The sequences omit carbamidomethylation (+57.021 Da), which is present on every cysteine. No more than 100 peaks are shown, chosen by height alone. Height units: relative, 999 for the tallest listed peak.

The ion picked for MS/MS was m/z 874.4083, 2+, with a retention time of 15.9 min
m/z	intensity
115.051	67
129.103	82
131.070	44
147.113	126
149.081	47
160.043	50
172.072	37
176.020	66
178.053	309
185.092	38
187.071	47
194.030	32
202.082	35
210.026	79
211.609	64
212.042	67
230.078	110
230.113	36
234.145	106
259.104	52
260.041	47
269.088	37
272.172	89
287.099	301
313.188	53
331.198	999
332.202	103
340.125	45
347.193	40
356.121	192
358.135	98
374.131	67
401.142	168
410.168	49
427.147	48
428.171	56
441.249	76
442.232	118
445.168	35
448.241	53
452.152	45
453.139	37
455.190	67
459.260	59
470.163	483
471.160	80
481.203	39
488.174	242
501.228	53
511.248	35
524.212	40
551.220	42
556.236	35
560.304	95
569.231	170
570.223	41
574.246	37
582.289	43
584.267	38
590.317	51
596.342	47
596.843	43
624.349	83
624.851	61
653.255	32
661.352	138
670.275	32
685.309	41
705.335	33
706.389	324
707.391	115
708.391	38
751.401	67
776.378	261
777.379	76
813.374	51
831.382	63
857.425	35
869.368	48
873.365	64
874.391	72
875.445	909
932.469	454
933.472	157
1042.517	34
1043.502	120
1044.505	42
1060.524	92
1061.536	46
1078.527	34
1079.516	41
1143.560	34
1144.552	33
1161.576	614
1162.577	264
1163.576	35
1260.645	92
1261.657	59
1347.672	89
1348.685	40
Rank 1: (carb)-ADGNSVTQGVDTTQPSK 85%; or other 15%
Calculated mass: 1746.8020 Da
Explained intensity: 59%
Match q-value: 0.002
Observed mass: 1746.802 Da
Fragment annotation:
- b1, 115.051
- y1-18, 129.103
- y1, 147.113
- int GN, 172.072
- int PS, 185.092
- a2, 202.082
- b2, 230.078
- int TQ, 230.113
- y2, 234.145
- a3, 259.104
- b3-18, 269.088
- b3, 287.099
- y3-18, 313.188
- y3, 331.198
- y3 13C, 332.202
- int DGNS, 374.131
- b4, 401.142
- y4-18, 441.249
- y4-17, 442.232
- y4, 459.260
- b5-18, 470.163
- b5, 488.174
- y5, 560.304
- b6-18, 569.231
- y6, 661.352
- b7-18, 670.275
- y7, 776.378
- y7 13C, 777.379
- y9, 932.469
- y9 13C, 933.472
- y10-18, 1042.517
- y10-17, 1043.502
- y10-17 13C, 1044.505
- y10, 1060.524
- y10 13C, 1061.536
- y11-18, 1143.560
- y11, 1161.576
- y11 13C, 1162.577
- y11 13C2, 1163.576
- y12, 1260.645
- y12 13C, 1261.657
- y13, 1347.672
- y13 13C, 1348.685

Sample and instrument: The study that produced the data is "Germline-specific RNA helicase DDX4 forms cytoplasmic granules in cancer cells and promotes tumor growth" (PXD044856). The sample material stems from Homo sapiens. The sample: treatment: anti-DDX4 immunoprecipitation; extract: immunoprecipitate. Cleavage enzyme: trypsin. Note that the data were acquired on LTQ Orbitrap Elite with HCD fragmentation.